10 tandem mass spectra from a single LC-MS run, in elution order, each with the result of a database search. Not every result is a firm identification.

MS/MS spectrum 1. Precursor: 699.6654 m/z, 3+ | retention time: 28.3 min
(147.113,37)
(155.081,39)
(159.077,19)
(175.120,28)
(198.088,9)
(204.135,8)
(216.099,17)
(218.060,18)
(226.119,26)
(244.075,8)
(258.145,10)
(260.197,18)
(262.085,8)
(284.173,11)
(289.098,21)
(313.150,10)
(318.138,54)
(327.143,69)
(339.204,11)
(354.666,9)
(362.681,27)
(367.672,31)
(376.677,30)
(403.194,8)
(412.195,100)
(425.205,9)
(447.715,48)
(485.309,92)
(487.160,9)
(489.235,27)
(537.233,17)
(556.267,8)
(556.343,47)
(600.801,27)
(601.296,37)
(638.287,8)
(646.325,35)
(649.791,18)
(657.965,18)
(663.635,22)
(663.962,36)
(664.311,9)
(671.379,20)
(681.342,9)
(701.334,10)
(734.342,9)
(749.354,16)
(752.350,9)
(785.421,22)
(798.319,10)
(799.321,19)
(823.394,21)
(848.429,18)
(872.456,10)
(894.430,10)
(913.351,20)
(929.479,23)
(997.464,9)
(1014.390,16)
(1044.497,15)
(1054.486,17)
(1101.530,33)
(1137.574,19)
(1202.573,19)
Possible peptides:
  HYNHTVAATGDGSNDAPQLK picked at isotope +1: 0.99
Fragment matches: y1+ +K 147.113, y2+ +L 260.197, y4+ +PQ 485.309, y5+ +A 556.343, y6+ +D 671.379, y7+ +N 785.421, y8+ +S 872.456, y9+ +G 929.479, y10+ +D 1044.497, y11+ +G 1101.530, y12+ +T 1202.573, b5++ 327.143, b6+ +V 752.350, b6++ 376.677, b7+ +A 823.394, b7++ 412.195, b8+ +A 894.430, b8++ 447.715, y14-NH3++ 664.311, b5-H2O++ 318.138, b6-H2O+ 734.342, b6-H2O++ 367.672, b7-H2O++ 403.194, b9-H2O++ 489.235, int TG 159.077, int PQ 226.119, int PQL 339.204

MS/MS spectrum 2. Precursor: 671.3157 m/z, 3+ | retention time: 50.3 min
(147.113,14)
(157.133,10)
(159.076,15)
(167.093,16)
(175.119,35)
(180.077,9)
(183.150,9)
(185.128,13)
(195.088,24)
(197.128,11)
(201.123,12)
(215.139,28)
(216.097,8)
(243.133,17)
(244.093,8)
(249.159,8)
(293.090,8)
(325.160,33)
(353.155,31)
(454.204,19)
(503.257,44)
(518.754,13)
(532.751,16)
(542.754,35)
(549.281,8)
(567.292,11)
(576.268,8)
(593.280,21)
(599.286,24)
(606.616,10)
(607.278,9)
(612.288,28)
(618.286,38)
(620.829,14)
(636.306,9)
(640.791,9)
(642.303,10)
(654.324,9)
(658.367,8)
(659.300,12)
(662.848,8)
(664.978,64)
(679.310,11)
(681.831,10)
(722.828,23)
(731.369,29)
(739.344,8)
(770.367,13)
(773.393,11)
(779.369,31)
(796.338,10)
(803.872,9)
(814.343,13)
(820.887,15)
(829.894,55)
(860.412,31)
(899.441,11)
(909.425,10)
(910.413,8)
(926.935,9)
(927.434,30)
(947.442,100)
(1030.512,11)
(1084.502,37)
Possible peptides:
  SAGHTLSC[Carbamidomethyl]IHSELDQAER picked at isotope +1: 0.50
  SAGHTISC[Carbamidomethyl]IHSELDQAER picked at isotope +1: 0.50
I/L variants: identical fragment masses.
Fragment matches (first sequence): y1+ +R 175.119, y4+ +QAE 503.257, y5+ +D 618.286, y6+ +L 731.369, y7+ +E 860.412, y8+ +S 947.442, y9+ +H 1084.502, y9++ 542.754, y11++ +C[Carbamidomethyl]I 679.310, y12++ +S 722.828, y13++ +L 779.369, y14++ +T 829.894, y15+++ +H 599.286, y16++ +G 926.935, b2+ +SA 159.076, b3+ +G 216.097, b4+ +H 353.155, b5+ +T 454.204, b6+ +L 567.292, b7+ +S 654.324, b8+ +C[Carbamidomethyl] 814.343, b9+ +I 927.434, b10++ +H 532.751, b11++ +S 576.268, b12++ +E 640.791, y13-H2O++ 770.367, y14-H2O++ 820.887, b6-H2O+ 549.281, b7-H2O+ 636.306, b8-H2O+ 796.338, b9-H2O+ 909.425, a4+ 325.160, a9+ 899.441, parent-H2O+++ 664.978, int GH-CO 167.093, int GH 195.088, int TL-H2O 197.128, int LS 201.123, int TL 215.139, int EL 243.133, int DQ 244.093

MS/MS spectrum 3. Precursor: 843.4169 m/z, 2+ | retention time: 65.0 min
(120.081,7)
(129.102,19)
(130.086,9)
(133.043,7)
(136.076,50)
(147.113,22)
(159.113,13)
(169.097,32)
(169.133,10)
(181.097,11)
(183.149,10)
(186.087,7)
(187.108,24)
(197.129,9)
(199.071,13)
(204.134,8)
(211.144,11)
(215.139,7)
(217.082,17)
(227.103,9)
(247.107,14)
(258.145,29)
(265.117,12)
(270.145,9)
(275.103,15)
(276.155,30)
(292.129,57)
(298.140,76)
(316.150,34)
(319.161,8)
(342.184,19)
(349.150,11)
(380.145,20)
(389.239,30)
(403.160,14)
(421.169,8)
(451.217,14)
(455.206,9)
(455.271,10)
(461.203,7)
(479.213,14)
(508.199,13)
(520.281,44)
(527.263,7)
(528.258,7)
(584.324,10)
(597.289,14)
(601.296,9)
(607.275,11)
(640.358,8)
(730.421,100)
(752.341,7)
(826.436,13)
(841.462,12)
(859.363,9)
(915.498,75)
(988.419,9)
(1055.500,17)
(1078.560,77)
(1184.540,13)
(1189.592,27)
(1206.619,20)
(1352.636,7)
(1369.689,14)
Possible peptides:
  VSEYQYGQPIMIEK picked at isotope +1: 0.99
Fragment matches: y1+ +K 147.113, y2+ +E 276.155, y3+ +I 389.239, y4+ +M 520.281, y6+ +PI 730.421, y8+ +GQ 915.498, y9+ +Y 1078.560, y10+ +Q 1206.619, y11+ +Y 1369.689, b2+ +VS 187.108, b3+ +E 316.150, b4+ +Y 479.213, b5+ +Q 607.275, y1-H2O+ 129.102, y1-NH3+ 130.086, y2-H2O+ 258.145, y10-NH3+ 1189.592, b2-H2O+ 169.097, b3-H2O+ 298.140, b4-H2O+ 461.203, a2+ 159.113, a4+ 451.217, int PI-CO 183.149, int GQ 186.087, int SE-H2O 199.071, int PI 211.144, int SE 217.082, int YQ 292.129, int PIM 342.184, int QYG 349.150, int SEY 380.145, int EYQ-H2O 403.160, int EYQ 421.169, int PIMI 455.271, imm Y 136.076

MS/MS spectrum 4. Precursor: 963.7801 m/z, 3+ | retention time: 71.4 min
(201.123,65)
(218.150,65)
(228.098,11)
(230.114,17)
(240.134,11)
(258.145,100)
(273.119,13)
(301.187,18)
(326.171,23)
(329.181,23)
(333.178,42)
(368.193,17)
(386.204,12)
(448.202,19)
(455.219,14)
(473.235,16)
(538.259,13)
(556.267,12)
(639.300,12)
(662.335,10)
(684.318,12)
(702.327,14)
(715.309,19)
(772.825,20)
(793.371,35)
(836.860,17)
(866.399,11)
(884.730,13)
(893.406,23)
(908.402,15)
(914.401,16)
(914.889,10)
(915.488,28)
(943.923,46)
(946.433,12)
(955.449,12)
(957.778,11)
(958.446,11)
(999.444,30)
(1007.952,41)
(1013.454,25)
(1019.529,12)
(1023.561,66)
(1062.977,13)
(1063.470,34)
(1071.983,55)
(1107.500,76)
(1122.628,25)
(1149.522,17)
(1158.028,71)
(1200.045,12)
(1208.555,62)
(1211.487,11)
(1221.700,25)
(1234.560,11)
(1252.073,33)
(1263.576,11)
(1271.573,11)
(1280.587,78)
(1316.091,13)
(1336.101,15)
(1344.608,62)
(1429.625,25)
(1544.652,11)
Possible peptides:
  SLGAGSTTAQQTLQDSYRDDMTLDDAK picked at isotope +1: 0.99
Fragment matches: y2+ +AK 218.150, y3+ +D 333.178, y4+ +D 448.202, y6+ +TL 662.335, y7+ +M 793.371, y8+ +D 908.402, y12+ 1429.625, y12++ 715.309, y13+ +D 1544.652, y13++ 772.825, y14++ +Q 836.860, y15++ +L 893.406, y16++ +T 943.923, y17++ +Q 1007.952, y18++ +Q 1071.983, y19++ +A 1107.500, y20++ +T 1158.028, y21++ +T 1208.555, y22++ +S 1252.073, y23++ +G 1280.587, y24++ +A 1316.091, y25++ +G 1344.608, b2+ +SL 201.123, b3+ +G 258.145, b4+ +A 329.181, b5+ +G 386.204, b6+ +S 473.235, b25++ 1336.101, y17-NH3++ 999.444, y18-H2O++ 1062.977, y18-NH3++ 1063.470, y20-NH3++ 1149.522, y21-NH3++ 1200.045, y23-H2O++ 1271.573, b3-H2O+ 240.134, b5-H2O+ 368.193, b6-H2O+ 455.219, b7-H2O+ 556.267, a4+ 301.187, parent-NH3+++ 957.778, int QT 230.114, int GAGS 273.119

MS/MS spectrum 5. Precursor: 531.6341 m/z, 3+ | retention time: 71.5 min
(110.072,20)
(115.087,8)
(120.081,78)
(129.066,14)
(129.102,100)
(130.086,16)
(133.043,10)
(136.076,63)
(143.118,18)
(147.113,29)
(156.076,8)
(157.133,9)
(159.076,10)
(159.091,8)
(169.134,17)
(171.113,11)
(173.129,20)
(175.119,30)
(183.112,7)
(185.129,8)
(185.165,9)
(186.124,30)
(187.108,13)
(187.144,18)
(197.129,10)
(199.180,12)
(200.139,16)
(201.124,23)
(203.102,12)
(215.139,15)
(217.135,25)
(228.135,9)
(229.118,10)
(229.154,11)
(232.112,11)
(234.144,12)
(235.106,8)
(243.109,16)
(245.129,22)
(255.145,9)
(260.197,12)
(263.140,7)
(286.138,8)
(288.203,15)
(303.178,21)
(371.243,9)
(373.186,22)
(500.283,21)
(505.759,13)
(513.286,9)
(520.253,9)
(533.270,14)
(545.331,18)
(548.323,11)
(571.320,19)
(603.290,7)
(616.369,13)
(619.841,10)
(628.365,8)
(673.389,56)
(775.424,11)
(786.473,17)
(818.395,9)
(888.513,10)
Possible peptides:
  GKPFQFTLGAGEVIK picked at isotope +1: 0.99
Fragment matches: y1+ +K 147.113, y2+ +I 260.197, y5+ +GEV 545.331, y6+ +A 616.369, y7+ +G 673.389, y8+ +L 786.473, b2+ +GK 186.124, y1-H2O+ 129.102, y1-NH3+ 130.086, int GEV 286.138, int PFQ 373.186, int PFQF 520.253, imm F 120.081

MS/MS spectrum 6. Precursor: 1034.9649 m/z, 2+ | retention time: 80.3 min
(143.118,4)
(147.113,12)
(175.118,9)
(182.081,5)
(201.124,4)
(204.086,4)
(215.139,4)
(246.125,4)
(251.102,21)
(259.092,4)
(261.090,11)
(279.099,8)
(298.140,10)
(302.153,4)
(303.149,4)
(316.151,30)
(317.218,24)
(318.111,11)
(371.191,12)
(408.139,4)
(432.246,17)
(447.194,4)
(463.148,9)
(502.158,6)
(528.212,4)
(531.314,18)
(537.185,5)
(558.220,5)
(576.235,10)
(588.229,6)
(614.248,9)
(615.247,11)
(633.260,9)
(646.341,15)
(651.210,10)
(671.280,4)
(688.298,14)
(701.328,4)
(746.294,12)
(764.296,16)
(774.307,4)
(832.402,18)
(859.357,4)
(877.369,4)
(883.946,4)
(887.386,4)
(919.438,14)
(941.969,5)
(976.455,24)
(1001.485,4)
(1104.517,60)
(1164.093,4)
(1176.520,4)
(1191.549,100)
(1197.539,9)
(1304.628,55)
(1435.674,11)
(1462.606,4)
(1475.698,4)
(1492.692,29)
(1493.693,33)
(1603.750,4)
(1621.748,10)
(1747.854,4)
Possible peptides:
  LSDMEGMLSAGGSGEDVDGLK picked at isotope +1: 0.99
Fragment matches: y1+ +K 147.113, y3+ +GL 317.218, y4+ +D 432.246, y5+ +V 531.314, y6+ +D 646.341, y8+ +GE 832.402, y9+ +S 919.438, y10+ +G 976.455, y12+ +AG 1104.517, y13+ +S 1191.549, y14+ +L 1304.628, y15+ +M 1435.674, y16+ +G 1492.692, y17+ +E 1621.748, b2+ +LS 201.124, b3+ +D 316.151, b4+ +M 447.194, b5+ +E 576.235, b6+ +G 633.260, b7+ +M 764.296, b8+ +L 877.369, y17-H2O+ 1603.750, b3-H2O+ 298.140, b5-H2O+ 558.220, b6-H2O+ 615.247, b7-H2O+ 746.294, b8-H2O+ 859.357, int ME 261.090, int GML 302.153, int MEG 318.111, int SDME 463.148, y16+ 13C 1493.693

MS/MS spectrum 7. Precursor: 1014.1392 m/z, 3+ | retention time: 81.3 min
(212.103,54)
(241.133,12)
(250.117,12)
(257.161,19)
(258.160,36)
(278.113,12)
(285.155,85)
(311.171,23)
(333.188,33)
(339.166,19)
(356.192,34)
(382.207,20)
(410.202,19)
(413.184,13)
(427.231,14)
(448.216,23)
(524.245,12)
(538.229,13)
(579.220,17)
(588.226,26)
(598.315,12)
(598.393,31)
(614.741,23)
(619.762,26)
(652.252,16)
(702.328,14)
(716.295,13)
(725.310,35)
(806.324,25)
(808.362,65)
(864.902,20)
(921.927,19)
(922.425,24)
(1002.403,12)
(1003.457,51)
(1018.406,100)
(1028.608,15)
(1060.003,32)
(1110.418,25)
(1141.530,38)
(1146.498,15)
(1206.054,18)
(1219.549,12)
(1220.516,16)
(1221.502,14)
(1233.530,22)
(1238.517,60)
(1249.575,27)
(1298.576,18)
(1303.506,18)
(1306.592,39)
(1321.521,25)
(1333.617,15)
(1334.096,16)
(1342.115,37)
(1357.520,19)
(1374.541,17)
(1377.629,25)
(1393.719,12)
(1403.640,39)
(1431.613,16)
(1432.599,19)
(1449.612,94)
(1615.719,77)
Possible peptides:
  GNLAANSEYLYNLPDGLSKPDENDDTGR picked at isotope +2: 0.99
Fragment matches: y3+ +TGR 333.188, y4+ +D 448.216, y7+ +END 806.324, y9+ +PD 1018.406, y10+ +K 1146.498, y11+ +S 1233.530, y13+ +GL 1403.640, y13++ 702.328, y15+ +PD 1615.719, y15++ 808.362, y16++ +L 864.902, y17++ +N 921.927, y18++ +Y 1003.457, y19++ +L 1060.003, y20++ +Y 1141.530, y21++ +E 1206.054, y22++ +S 1249.575, y23++ +N 1306.592, y24++ +A 1342.115, y25++ +A 1377.629, b3+ +GNL 285.155, b4+ +A 356.192, b5+ +A 427.231, b4-NH3+ 339.166, b5-NH3+ 410.202, b6-NH3+ 524.245, a3+ 257.161, int YN-CO 250.117, int YN 278.113, y17++ 13C 922.425

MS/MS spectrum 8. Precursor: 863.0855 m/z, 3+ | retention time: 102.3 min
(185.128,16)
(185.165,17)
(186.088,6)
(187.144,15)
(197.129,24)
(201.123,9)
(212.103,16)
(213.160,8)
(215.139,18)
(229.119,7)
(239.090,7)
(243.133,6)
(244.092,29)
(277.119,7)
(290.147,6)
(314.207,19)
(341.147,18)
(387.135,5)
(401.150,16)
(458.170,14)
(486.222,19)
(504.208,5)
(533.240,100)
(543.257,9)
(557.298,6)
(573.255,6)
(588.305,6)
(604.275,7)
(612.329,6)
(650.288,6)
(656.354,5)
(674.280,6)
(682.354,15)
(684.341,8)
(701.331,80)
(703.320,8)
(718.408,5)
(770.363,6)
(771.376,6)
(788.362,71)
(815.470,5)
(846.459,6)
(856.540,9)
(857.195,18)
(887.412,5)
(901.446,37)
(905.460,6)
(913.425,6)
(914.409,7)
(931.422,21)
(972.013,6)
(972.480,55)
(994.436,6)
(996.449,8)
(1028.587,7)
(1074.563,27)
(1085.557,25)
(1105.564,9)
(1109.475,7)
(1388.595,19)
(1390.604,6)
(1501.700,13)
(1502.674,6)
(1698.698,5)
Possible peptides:
  LVEATWAC[Carbamidomethyl]PGMDGLIALSPAPC[Carbamidomethyl]EK picked at isotope +1: 0.90
Fragment matches: y4+ 533.240, y5+ +A 604.275, y6+ +P 701.331, y7+ +S 788.362, y8+ +L 901.446, y9+ +A 972.480, y10+ +I 1085.557, b2+ +LV 213.160, b8+ 931.422, b13+ 1388.595, b14+ +L 1501.700, y15-NH3++ 771.376, b6-H2O+ 682.354, b8-H2O+ 913.425, a2+ 185.165, a3+ 314.207, int IA 185.128, int LS 201.123, int VE 229.119, int PC[Carbamidomethyl]E 387.135, int PGMD 401.150, int APC[Carbamidomethyl]E 458.170

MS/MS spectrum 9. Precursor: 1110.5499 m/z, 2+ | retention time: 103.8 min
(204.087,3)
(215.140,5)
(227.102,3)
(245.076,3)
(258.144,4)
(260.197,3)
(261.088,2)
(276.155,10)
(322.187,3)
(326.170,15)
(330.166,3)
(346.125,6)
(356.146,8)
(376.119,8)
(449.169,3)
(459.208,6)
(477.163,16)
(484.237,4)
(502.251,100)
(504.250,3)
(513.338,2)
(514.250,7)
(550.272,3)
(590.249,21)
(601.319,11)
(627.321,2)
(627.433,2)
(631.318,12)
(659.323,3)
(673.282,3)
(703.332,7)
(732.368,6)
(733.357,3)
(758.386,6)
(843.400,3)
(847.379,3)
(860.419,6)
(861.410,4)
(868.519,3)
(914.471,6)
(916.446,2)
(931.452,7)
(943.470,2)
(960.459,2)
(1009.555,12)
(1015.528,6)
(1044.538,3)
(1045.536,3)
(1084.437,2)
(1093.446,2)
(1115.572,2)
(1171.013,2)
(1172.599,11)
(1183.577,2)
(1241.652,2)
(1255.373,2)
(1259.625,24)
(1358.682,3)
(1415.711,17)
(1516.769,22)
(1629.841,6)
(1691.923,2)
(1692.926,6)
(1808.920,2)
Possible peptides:
  ITDEMITGVSGALAQMVPEEK picked at isotope +1: 0.99
Fragment matches: y2+ +EK 276.155, y4+ +PE 502.251, y5+ +V 601.319, y6+ +M 732.368, y7+ +Q 860.419, y8+ +A 931.452, y9+ +L 1044.538, y10+ +A 1115.572, y11+ +G 1172.599, y12+ +S 1259.625, y13+ +V 1358.682, y14+ +G 1415.711, y15+ +T 1516.769, y16+ +I 1629.841, b2+ +IT 215.140, b3+ +D 330.166, b4+ +E 459.208, b5+ +M 590.249, b6+ +I 703.332, b8+ +TG 861.410, b9+ +V 960.459, y2-H2O+ 258.144, y4-H2O+ 484.237, b8-H2O+ 843.400, int PE 227.102, int DE 245.076, int EM 261.088, int VPE 326.170, int TDE 346.125, int PEE 356.146, int DEM 376.119, int TDEM 477.163, y9+ 13C 1045.536

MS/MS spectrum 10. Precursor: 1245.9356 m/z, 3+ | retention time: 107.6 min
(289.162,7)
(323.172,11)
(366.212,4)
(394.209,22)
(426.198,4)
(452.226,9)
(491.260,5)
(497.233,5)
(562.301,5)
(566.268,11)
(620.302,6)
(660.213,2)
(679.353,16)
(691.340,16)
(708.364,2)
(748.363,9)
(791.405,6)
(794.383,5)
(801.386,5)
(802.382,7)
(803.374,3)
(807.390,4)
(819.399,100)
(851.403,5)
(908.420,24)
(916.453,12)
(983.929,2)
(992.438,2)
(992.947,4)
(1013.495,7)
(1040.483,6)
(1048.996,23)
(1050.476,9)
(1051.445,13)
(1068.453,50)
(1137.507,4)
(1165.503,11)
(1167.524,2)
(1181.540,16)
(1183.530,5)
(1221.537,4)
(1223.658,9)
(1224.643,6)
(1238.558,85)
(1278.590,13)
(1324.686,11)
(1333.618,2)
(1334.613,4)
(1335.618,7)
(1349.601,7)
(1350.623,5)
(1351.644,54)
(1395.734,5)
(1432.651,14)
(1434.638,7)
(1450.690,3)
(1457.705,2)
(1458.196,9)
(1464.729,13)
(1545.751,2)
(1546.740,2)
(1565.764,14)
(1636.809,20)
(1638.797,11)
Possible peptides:
  APPQPAEQPPPLTADDEDNIATIIGIC[Carbamidomethyl]GGDLNYNR picked at isotope +3: 0.99
Fragment matches: y2+ +NR 289.162, y3+ +Y 452.226, y4+ +N 566.268, y5+ +L 679.353, y6+ +D 794.383, y7+ +G 851.403, y7++ 426.198, y8+ +G 908.420, y9+ +C[Carbamidomethyl] 1068.453, y10+ +I 1181.540, y11+ +G 1238.558, y12+ +I 1351.644, y13+ +I 1464.729, y14+ +T 1565.764, y15+ +A 1636.809, y27++ 1457.705, b4+ 394.209, b5+ +P 491.260, b6+ +A 562.301, b7+ +E 691.340, b8+ +Q 819.399, b9+ +P 916.453, b10+ +P 1013.495, b13+ +PLT 1324.686, b14+ +A 1395.734, y11-NH3+ 1221.537, y12-H2O+ 1333.618, y12-NH3+ 1334.613, b8-H2O+ 801.386, b8-NH3+ 802.382, a4+ 366.212, a8+ 791.405, int PPQ 323.172, int PPQPAE 620.302, y12-NH3+ 13C 1335.618, y27++ 13C 1458.196

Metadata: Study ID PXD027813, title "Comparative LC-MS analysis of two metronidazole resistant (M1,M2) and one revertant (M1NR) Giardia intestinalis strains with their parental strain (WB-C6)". Species: Giardia lamblia ATCC 50803. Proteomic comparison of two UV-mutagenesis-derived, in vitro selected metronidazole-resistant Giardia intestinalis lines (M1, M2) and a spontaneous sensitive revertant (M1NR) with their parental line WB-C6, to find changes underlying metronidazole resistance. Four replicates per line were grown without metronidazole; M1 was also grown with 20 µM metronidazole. Sample conditions: material: trophozoite cells; medium: TYI-S-33; strain: WB-C6; genotype: parental, metronidazole sensitive. Digestion: trypsin. How were the spectra acquired? On Q Exactive Plus, using HCD.